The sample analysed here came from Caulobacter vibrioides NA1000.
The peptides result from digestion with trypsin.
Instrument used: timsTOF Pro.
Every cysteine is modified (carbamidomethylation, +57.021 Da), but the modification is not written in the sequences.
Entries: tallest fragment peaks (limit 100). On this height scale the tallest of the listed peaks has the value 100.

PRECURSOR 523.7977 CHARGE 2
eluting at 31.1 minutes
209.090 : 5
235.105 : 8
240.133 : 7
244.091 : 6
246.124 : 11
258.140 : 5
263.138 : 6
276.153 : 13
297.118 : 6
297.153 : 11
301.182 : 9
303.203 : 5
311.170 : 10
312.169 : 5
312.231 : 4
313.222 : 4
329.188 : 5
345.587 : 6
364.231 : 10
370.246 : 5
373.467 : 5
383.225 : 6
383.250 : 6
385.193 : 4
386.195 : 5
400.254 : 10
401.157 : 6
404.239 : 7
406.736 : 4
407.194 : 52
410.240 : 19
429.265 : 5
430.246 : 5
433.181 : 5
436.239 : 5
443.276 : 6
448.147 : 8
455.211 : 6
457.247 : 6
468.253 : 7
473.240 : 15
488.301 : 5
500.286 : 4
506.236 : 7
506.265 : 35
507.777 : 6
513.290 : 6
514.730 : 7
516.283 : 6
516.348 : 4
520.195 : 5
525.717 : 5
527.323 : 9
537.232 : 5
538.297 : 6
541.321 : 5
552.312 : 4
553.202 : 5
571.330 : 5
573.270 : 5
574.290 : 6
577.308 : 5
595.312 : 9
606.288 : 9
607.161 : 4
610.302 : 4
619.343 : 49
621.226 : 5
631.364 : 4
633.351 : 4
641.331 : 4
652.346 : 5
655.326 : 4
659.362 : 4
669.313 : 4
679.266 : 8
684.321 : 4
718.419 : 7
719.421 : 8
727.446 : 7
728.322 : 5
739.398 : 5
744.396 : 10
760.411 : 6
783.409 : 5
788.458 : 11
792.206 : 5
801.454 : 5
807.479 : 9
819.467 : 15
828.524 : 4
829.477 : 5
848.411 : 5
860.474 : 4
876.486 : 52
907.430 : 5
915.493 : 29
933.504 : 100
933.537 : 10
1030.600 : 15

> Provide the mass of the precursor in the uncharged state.
1045.581 Da, i.e. (m/z − 1.00728) × 2.

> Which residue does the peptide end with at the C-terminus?
Lysine, symbol K.

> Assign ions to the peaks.
276.153 -> y2 +EK; 407.194 -> y3 +M; 506.265 -> y4 +V; 619.343 -> y5 +I; 718.419 -> y6 +V; 819.467 -> y7 +T; 410.240 -> y7(2+); 876.486 -> y8 +G; 933.504 -> y9 +G; 329.188 -> b4; 258.140 -> y2-H2O; 801.454 -> y7-H2O; 915.493 -> y9-H2O; 311.170 -> b4-H2O; 312.231 -> int. VIV; 473.240 -> int. IVME

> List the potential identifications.
#1 LGGTVIVMEK (prob. 0.99)

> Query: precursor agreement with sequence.
m/z calculated: 523.7994. Resulting error: -3.2 ppm.

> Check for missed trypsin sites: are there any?
Zero.

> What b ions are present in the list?
b4.